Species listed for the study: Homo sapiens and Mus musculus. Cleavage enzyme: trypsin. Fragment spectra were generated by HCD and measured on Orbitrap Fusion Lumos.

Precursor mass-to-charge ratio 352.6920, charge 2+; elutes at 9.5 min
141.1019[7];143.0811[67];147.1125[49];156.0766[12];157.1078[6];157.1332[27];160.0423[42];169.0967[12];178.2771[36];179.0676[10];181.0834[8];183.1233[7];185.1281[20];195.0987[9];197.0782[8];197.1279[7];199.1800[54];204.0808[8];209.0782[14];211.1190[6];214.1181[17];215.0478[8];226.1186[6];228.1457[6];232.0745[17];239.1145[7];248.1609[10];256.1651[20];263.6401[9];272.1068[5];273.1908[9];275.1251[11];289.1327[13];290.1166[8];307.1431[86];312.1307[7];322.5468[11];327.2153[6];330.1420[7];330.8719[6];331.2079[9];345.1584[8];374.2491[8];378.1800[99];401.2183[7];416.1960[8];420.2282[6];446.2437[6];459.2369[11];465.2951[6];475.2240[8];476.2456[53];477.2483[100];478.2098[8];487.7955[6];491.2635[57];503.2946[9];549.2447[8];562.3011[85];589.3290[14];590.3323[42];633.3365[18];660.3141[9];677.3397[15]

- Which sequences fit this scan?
  AAALAC(+57.02)K
Confidence in the match: 99%

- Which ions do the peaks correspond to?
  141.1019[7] ?;143.0811[67] b2;147.1125[49] y1;156.0766[12] ?;157.1078[6] ?;157.1332[27] ?;160.0423[42] ?;169.0967[12] ?;178.2771[36] ?;179.0676[10] ?;181.0834[8] ?;183.1233[7] ?;185.1281[20] ?;195.0987[9] ?;197.0782[8] ?;197.1279[7] ?;199.1800[54] ?;204.0808[8] ?;209.0782[14] ?;211.1190[6] ?;214.1181[17] b3;215.0478[8] ?;226.1186[6] ?;228.1457[6] ?;232.0745[17] ?;239.1145[7] ?;248.1609[10] ?;256.1651[20] int. AAL;263.6401[9] ?;272.1068[5] ?;273.1908[9] ?;275.1251[11] ?;289.1327[13] y2-H2O;290.1166[8] y2-NH3;307.1431[86] y2;312.1307[7] ?;322.5468[11] ?;327.2153[6] ?;330.1420[7] ?;330.8719[6] ?;331.2079[9] ?;345.1584[8] int. LAC(+57.02);374.2491[8] ?;378.1800[99] y3;401.2183[7] ?;416.1960[8] int. ALAC(+57.02);420.2282[6] ?;446.2437[6] ?;459.2369[11] ?;465.2951[6] ?;475.2240[8] ?;476.2456[53] ?;477.2483[100] ?;478.2098[8] ?;487.7955[6] ?;491.2635[57] y4;503.2946[9] ?;549.2447[8] ?;562.3011[85] y5;589.3290[14] ?;590.3323[42] ?;633.3365[18] y6;660.3141[9] ?;677.3397[15] ?

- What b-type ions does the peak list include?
  b2 and b3.